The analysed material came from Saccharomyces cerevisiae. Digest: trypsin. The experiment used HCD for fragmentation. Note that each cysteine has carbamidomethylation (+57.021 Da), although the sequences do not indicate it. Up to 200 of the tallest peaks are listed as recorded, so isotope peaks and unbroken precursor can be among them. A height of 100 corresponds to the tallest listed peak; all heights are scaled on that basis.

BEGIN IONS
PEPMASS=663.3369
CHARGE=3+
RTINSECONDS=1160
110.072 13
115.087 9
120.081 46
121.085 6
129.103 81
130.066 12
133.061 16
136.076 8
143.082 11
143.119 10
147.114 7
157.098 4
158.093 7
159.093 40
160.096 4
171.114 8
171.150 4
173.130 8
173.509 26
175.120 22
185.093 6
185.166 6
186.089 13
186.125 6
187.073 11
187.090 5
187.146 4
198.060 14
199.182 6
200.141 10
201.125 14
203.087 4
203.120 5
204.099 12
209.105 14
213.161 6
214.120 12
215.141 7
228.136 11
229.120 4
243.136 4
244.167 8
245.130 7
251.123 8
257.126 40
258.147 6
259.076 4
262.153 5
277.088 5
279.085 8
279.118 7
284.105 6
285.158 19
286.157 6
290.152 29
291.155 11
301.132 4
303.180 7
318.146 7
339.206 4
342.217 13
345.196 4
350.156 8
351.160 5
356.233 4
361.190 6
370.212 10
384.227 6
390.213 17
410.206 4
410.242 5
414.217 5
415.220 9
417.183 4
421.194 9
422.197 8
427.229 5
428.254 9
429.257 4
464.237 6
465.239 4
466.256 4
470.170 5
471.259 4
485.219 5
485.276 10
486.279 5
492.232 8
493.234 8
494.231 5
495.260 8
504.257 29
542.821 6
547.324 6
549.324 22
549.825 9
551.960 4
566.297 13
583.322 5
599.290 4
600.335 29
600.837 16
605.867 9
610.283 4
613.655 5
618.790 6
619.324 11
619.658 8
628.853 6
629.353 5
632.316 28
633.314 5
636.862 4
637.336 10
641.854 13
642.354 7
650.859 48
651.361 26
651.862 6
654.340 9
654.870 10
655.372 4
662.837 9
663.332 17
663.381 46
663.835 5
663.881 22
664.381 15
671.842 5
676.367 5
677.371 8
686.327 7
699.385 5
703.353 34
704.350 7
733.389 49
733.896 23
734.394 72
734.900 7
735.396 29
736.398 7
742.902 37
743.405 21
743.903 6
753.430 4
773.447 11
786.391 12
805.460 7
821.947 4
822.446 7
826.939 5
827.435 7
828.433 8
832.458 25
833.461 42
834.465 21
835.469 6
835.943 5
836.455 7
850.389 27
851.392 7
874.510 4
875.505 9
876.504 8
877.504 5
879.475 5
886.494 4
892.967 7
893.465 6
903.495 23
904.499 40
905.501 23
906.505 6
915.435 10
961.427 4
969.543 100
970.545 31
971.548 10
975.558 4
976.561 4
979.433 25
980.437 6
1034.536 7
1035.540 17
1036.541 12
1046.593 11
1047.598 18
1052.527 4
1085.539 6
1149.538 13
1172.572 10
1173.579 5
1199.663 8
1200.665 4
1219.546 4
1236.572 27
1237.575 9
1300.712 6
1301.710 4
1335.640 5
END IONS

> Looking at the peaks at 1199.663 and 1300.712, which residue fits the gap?
Difference 101.049, in line with threonine (T) (residue mass 101.048).

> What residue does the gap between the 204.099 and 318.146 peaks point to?
Gap: 114.047 | Match: asparagine (N) | Residue mass: 114.043

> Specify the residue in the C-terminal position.
Asparagine, i.e. N.

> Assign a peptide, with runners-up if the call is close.
HATRPPLPTLDTPSWNAN
Probability: 0.90
Other candidates: -

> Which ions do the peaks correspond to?
immonium H at 110.072 | y1 at 133.061 | immonium W at 159.093 | immonium W M+1 at 160.096 | y2-H2O at 186.089 | y2-NH3 at 187.073 | y2 at 204.099 | b2 at 209.105 | y3 at 318.146 | b4 at 466.256 | internal-PSWN at 485.219 | b10²⁺ at 542.821 | b11²⁺ at 600.335 | b11²⁺ M+1 at 600.837 | b12-H2O²⁺ at 641.854 | b12-H2O²⁺ M+1 at 642.354 | b12²⁺ at 650.859 | b12²⁺ M+1 at 651.361 | b12²⁺ M+2 at 651.862 | b13²⁺ at 699.385 | b14-NH3²⁺ at 734.394 | b14-NH3²⁺ M+1 at 734.900 | b14²⁺ at 742.902 | b14²⁺ M+1 at 743.405 | b14²⁺ M+2 at 743.903 | b7 at 773.447 | b15-H2O²⁺ at 826.939 | b15-NH3²⁺ at 827.435 | b15²⁺ at 835.943 | b16²⁺ at 892.967 | b16²⁺ M+1 at 893.465 | b11 at 1199.663 | b11 M+1 at 1200.665 | b12 at 1300.712 | b12 M+1 at 1301.710